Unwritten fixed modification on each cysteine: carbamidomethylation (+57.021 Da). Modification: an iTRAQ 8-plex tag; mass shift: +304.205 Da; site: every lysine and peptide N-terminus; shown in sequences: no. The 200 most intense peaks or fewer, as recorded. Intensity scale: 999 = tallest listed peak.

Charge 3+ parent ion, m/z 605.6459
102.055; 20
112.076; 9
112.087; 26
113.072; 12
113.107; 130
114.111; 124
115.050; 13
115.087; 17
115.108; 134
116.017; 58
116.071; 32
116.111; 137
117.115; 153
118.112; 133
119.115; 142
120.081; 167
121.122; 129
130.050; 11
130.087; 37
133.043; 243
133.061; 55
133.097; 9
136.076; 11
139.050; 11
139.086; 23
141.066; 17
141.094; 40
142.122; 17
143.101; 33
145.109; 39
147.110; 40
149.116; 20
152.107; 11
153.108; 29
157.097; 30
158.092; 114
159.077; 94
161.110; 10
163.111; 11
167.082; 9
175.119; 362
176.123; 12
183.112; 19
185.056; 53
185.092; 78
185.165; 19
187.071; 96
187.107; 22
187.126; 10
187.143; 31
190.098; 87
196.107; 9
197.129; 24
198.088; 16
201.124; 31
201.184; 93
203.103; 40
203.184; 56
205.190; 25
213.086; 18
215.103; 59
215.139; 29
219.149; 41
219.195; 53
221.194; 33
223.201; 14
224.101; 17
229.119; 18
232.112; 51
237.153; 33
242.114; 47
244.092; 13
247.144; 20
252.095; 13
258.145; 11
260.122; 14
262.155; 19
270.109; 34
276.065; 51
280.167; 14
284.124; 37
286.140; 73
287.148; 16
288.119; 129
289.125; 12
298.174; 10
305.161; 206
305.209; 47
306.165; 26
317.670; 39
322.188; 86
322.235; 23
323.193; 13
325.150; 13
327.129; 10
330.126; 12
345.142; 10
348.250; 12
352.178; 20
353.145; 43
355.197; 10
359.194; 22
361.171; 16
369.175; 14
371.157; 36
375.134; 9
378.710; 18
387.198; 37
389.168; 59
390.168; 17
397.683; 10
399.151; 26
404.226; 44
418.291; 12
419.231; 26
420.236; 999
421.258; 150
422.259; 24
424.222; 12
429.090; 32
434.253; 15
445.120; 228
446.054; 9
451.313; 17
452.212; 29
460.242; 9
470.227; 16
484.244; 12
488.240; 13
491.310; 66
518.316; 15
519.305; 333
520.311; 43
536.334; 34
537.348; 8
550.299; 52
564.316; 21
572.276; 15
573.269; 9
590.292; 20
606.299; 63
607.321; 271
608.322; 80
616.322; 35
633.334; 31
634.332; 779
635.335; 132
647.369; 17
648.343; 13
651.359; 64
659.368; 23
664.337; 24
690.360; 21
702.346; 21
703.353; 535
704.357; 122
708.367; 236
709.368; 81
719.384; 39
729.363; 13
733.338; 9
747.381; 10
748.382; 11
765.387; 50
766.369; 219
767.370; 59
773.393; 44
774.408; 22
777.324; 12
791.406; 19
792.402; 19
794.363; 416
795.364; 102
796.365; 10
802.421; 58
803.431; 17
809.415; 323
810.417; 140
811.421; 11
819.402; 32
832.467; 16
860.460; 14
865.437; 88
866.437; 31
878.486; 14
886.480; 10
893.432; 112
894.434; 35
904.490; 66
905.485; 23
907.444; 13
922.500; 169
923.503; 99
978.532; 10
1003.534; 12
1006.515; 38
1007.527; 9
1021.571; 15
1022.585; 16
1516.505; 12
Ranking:
* DVDCVLTTGEVFR (confidence 99%)
Calculated mass: 1813.9187 Da
Precursor mass error: -1.6 ppm
Explained intensity: 70%
Bonds covered: 12 of 12
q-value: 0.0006
Source protein: Cytosolic iron-sulfur assembly component 3 (Ciao3, Q5BK18)
Fragment annotation:
- 102.06: Imm-E
- 112.09: Imm-R-NH3
- 113.11: tag reporter
- 114.11: tag reporter
- 115.11: tag reporter
- 116.11: tag reporter
- 117.12: tag reporter
- 118.11: tag reporter
- 119.12: tag reporter
- 121.12: tag reporter
- 133.04: Imm-C(cam)
- 141.07: internal-TG-H2O
- 158.09: y1-NH3
- 159.08: internal-TG
- 175.12: y1
- 176.12: y1 isotope
- 185.09: internal-TT-H2O
- 187.07: internal-GE
- 187.11: internal-VD-CO
- 187.14: internal-LT-CO
- 197.13: internal-LT-H2O
- 201.12: internal-EV-CO
- 203.10: internal-TT
- 215.10: internal-VD
- 215.14: internal-LT
- 219.15: internal-VF-CO
- 229.12: internal-EV
- 242.11: internal-TTG-H2O
- 247.14: internal-VF
- 260.12: internal-TTG
- 270.11: internal-TGE-H2O
- 276.07: internal-DC
- 286.14: internal-GEV
- 287.15: internal-GEV isotope
- 288.12: internal-TGE
- 289.13: internal-TGE isotope
- 305.16: y2-NH3
- 305.21: intact tag
- 306.17: y2-NH3 isotope
- 322.19: y2
- 323.19: y2 isotope
- 375.13: internal-VDC
- 389.17: internal-TTGE
- 390.17: internal-TTGE isotope
- 404.23: y3-NH3
- 420.24: b1
- 421.26: y3
- 422.26: y3 isotope
- 491.31: a2
- 519.31: b2
- 520.31: b2 isotope
- 550.30: y4
- 590.29: y5-NH3
- 607.32: y5
- 608.32: y5 isotope
- 616.32: b3-H2O
- 634.33: b3
- 635.34: b3 isotope
- 690.36: y6-H2O
- 708.37: y6
- 709.37: y6 isotope
- 766.37: a4
- 767.37: a4 isotope
- 791.41: y7-H2O
- 792.40: y7-H2O isotope
- 794.36: b4
- 795.36: b4 isotope
- 796.37: b4 2nd isotope
- 809.42: y7
- 810.42: y7 isotope
- 811.42: y7 2nd isotope
- 865.44: a5
- 866.44: a5 isotope
- 893.43: b5
- 894.43: b5 isotope
- 904.49: y8-H2O
- 905.49: y8-H2O isotope
- 922.50: y8
- 923.50: y8 isotope
- 978.53: a6
- 1006.52: b6
- 1007.53: b6 isotope
- 1021.57: y9
- 1022.59: y9 isotope

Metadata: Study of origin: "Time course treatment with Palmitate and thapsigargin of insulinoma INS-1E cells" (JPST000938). The sample under study is from Rattus rattus. Conditions of this sample: material: INS-1E insulinoma cells; strain: INS-1E. The digest was prepared with trypsin. The measurements used LTQ Orbitrap Velos as the mass spectrometer and HCD for fragmentation.